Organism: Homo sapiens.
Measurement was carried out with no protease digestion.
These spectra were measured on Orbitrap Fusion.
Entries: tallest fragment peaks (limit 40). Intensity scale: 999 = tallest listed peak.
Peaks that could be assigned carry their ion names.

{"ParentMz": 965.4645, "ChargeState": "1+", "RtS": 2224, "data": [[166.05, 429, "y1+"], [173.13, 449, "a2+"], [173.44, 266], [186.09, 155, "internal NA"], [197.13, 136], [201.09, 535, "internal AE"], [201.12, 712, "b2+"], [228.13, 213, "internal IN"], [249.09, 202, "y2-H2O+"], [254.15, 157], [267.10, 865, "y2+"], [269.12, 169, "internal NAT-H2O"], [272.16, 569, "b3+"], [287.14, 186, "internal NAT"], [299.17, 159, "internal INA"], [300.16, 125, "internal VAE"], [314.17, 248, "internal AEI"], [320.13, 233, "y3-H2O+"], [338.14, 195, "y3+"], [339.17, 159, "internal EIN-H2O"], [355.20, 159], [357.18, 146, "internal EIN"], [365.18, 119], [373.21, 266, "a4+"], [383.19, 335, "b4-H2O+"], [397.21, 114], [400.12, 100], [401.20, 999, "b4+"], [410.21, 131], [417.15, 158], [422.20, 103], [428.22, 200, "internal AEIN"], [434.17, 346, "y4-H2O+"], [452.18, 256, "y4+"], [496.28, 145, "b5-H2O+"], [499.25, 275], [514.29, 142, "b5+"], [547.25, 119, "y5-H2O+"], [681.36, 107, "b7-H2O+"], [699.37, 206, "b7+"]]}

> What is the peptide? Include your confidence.
TVAEINATM(+15.99)
Certainty: 99%